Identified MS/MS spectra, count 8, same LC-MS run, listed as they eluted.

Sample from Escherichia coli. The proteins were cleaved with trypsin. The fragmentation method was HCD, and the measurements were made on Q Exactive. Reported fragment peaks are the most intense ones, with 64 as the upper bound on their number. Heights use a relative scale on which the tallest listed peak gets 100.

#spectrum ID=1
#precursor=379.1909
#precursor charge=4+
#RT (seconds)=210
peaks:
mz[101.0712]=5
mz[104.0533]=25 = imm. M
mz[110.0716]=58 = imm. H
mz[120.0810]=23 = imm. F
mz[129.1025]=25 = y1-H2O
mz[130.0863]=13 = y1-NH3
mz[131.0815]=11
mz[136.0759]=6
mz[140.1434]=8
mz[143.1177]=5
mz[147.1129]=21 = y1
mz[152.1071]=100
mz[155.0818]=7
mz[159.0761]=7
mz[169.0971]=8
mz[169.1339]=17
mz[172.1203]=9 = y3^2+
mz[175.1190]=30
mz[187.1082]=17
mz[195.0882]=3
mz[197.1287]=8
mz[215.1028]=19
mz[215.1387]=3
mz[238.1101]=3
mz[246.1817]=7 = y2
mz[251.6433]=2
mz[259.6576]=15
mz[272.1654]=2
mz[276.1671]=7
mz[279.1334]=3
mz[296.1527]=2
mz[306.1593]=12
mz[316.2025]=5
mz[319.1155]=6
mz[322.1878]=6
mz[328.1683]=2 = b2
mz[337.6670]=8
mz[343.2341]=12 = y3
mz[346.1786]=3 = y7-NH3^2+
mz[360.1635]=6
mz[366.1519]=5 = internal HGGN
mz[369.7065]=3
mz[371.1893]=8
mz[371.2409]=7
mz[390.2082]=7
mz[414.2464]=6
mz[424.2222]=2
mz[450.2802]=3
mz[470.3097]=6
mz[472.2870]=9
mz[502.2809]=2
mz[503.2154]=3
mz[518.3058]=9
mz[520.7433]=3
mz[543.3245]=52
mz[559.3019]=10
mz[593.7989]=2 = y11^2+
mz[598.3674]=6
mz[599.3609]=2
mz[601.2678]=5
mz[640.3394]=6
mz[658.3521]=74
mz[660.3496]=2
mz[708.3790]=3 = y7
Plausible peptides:
1. MK[+68.0262]FGHHGGNHPVK - 0.90
Formula: C68H100N22O16S
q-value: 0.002

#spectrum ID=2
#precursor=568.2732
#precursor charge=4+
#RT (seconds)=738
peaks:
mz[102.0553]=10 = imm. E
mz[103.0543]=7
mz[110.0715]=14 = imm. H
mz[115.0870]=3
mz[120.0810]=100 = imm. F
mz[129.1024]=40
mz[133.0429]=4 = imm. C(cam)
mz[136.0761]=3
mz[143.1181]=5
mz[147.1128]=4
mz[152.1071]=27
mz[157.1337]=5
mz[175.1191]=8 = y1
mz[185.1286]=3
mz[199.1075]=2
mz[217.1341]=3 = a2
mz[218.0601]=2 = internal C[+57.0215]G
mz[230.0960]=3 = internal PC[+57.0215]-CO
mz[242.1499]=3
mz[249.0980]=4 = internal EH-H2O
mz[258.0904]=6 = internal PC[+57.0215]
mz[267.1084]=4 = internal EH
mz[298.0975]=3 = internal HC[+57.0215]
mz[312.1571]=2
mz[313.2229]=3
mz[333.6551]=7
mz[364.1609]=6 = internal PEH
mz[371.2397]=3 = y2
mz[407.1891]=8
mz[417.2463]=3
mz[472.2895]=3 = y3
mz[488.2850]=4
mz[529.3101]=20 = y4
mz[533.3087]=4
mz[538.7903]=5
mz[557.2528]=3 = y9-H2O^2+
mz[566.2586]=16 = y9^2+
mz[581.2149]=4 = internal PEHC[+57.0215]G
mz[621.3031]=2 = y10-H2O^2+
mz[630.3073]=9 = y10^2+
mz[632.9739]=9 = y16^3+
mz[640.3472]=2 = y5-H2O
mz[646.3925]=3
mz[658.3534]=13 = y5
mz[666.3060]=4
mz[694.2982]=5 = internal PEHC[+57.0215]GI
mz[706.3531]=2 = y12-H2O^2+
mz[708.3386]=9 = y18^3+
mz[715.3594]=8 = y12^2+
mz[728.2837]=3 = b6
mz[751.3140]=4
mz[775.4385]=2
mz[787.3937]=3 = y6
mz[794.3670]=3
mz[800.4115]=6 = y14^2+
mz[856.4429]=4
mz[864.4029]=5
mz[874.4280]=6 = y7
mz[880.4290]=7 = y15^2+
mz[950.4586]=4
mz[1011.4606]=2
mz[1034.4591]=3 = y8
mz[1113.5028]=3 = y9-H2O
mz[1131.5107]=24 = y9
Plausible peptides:
1. FPEHC[+57.0215]GIGIKPC[+57.0215]SEEGTK[+68.0262]R - 0.99
Formula: C97H152N28O31S2
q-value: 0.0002

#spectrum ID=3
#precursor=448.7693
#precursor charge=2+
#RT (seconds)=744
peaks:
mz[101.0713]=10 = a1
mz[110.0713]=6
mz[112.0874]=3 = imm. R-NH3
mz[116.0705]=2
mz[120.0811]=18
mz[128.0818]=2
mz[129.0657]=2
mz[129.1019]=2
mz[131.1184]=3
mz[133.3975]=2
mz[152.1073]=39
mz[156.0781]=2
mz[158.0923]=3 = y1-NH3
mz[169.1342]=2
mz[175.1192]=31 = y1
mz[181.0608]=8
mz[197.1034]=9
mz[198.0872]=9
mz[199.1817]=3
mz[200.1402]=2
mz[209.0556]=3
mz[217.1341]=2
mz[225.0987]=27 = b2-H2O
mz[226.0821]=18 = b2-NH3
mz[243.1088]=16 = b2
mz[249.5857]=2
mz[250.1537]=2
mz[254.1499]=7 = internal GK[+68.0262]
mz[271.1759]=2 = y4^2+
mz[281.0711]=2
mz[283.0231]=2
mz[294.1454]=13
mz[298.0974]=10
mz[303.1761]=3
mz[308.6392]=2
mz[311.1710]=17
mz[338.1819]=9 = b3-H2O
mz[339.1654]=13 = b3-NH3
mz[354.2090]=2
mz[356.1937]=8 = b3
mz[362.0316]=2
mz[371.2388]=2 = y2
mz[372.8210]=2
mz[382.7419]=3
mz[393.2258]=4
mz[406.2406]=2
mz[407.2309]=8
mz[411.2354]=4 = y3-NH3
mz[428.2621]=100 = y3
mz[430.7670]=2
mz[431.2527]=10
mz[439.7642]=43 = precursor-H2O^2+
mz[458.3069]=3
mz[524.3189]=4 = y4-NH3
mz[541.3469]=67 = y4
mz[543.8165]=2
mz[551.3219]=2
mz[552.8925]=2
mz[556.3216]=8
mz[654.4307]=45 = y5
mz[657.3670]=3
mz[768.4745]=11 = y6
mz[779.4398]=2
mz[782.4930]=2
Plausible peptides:
1. QNLLGK[+68.0262]R - 0.99
Formula: C39H69N13O11
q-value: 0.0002

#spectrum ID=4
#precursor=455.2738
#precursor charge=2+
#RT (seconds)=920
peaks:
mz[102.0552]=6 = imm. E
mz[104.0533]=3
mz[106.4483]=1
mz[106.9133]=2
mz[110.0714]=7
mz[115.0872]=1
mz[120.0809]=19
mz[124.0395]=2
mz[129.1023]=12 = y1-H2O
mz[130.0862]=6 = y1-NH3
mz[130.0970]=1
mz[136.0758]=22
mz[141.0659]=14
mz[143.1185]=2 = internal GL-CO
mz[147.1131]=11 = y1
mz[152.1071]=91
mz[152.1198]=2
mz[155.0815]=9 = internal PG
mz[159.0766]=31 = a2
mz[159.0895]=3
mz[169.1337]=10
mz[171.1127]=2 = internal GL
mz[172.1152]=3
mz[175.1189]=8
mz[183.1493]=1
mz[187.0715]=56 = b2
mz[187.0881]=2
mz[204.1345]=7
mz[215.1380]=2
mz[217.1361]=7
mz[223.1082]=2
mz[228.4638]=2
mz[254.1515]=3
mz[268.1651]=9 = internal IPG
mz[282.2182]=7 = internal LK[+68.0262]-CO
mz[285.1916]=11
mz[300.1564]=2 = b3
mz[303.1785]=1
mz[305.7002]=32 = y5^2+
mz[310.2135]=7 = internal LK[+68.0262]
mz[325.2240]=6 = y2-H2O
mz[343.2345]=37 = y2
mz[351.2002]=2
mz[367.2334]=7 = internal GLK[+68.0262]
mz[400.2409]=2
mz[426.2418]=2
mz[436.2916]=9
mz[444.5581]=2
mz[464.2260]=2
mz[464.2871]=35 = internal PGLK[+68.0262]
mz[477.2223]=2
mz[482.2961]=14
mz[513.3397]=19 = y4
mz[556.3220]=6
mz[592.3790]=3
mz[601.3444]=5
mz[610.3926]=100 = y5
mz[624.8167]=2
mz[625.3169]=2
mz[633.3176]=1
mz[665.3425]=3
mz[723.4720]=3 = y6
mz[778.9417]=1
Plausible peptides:
1. GEIPGLK[+68.0262]K - 0.99
Formula: C42H72N10O12
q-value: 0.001

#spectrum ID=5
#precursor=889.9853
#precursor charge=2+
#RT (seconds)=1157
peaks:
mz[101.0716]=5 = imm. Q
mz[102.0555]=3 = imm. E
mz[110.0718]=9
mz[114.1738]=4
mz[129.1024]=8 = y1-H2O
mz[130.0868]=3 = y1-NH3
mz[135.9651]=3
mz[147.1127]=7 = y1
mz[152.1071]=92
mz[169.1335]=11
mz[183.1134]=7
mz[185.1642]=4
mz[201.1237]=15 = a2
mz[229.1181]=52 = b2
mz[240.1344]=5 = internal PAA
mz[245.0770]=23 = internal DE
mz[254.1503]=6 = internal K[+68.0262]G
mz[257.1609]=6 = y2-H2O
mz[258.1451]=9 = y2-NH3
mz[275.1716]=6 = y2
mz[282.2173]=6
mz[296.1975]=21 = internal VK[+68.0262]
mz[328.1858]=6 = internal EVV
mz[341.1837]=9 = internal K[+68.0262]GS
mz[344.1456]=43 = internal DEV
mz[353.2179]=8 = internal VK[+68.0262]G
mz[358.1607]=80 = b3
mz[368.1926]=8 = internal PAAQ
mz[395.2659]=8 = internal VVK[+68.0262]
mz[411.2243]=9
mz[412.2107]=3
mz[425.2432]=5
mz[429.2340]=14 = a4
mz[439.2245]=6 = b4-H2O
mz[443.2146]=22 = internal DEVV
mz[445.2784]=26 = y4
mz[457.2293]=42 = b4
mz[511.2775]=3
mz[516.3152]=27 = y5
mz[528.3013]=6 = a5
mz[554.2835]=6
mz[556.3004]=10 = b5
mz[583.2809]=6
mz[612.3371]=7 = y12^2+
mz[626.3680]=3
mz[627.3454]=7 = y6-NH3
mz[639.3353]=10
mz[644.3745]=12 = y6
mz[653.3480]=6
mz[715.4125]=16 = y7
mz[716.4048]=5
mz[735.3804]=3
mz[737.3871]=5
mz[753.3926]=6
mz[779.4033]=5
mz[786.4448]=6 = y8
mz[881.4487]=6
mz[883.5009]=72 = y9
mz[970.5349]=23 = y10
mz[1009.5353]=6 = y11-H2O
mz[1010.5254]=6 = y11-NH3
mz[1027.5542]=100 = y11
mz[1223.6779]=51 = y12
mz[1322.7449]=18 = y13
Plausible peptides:
1. IDEVVK[+68.0262]GSPAAQAGLQK - 0.99
Formula: C78H131N21O26
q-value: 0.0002

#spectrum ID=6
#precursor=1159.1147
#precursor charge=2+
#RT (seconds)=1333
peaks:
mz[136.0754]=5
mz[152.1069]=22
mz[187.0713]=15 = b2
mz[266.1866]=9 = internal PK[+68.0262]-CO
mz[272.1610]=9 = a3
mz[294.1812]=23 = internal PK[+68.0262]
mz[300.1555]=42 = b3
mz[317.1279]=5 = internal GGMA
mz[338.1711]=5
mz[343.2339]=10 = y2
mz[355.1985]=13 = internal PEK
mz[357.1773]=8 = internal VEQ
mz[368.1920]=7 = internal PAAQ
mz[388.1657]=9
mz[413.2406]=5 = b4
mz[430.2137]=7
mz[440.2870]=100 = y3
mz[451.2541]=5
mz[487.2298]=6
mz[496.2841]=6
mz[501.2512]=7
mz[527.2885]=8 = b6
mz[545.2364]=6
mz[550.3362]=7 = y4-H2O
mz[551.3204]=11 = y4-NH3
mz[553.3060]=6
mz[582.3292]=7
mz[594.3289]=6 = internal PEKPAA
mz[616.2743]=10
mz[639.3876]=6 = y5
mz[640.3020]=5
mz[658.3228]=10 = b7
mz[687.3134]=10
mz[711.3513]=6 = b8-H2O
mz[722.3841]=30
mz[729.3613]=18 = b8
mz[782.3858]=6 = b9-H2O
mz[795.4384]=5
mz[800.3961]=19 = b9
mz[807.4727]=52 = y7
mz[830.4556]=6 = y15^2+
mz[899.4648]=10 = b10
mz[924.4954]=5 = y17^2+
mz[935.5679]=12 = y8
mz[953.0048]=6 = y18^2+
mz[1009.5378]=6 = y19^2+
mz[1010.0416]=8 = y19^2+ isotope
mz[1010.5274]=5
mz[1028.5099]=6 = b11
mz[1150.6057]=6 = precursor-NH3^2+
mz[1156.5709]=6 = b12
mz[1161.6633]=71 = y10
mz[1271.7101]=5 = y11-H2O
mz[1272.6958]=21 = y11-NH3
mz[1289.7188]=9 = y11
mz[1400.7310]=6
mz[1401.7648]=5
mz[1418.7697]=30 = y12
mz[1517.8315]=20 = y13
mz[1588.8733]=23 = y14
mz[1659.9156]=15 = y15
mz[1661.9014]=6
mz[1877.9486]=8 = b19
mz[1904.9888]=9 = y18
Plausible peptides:
1. GEILGGMAAVEQPEKPAAQPK[+68.0262]K - 0.99
Formula: C102H169N27O32S
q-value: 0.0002

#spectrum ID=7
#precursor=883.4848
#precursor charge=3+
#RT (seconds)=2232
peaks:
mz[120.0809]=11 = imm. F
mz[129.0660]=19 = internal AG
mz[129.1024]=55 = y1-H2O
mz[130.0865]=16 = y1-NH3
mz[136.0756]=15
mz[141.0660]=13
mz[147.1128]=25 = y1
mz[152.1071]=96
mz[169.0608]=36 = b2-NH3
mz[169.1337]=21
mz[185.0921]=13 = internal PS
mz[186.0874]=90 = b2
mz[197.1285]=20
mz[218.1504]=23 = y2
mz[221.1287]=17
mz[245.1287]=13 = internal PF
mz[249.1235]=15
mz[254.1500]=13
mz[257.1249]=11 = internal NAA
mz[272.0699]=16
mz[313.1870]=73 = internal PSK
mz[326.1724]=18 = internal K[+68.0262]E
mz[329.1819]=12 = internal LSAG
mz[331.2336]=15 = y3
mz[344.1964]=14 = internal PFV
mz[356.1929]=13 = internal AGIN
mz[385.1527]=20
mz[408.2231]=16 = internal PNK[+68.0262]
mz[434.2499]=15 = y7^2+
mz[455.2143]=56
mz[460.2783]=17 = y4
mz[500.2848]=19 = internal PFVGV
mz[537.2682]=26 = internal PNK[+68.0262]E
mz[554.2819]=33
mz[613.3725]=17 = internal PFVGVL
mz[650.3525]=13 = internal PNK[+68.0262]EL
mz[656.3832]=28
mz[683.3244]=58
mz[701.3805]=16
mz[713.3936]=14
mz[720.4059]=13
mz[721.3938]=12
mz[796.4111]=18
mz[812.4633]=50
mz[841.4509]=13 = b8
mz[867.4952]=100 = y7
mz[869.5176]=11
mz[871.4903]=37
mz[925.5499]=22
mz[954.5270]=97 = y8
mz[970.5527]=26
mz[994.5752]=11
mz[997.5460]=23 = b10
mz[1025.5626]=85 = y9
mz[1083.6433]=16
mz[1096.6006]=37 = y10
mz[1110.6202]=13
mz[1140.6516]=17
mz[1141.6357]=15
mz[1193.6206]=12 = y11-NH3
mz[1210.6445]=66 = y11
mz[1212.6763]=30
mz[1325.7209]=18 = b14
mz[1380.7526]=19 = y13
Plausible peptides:
1. GQPSKPFVGVLSAGINAASPNK[+68.0262]ELAK - 0.99
Formula: C119H194N32O36
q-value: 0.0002

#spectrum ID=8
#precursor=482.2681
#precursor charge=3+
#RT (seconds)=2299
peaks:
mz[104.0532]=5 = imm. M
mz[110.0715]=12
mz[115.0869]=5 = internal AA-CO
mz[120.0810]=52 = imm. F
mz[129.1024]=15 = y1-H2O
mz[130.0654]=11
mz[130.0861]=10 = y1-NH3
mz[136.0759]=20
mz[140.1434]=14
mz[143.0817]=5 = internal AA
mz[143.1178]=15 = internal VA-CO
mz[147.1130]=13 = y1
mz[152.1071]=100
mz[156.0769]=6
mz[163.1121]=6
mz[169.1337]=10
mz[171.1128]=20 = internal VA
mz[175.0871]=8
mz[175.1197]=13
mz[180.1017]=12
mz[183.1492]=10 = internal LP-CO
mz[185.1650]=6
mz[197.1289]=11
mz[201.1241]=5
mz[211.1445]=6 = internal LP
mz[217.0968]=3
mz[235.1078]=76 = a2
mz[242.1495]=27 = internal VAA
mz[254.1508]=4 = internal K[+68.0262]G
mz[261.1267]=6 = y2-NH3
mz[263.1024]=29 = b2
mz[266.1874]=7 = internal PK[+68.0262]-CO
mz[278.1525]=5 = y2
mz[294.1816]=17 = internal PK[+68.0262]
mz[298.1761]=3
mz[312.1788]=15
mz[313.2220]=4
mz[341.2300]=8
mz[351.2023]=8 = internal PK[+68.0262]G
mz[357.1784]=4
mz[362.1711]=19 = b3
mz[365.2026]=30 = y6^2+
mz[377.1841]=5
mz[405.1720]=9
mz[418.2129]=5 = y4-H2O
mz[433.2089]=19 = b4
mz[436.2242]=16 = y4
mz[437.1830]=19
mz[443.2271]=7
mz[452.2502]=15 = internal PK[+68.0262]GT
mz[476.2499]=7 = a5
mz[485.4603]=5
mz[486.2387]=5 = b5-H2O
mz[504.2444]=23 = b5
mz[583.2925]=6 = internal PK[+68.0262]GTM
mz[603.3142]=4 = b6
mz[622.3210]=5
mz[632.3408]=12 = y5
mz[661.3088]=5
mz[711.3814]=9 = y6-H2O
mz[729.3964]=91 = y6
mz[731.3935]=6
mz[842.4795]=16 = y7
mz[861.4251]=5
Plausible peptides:
1. DFVAAVLPK[+68.0262]GTMK - 0.99
Formula: C67H109N15O18S
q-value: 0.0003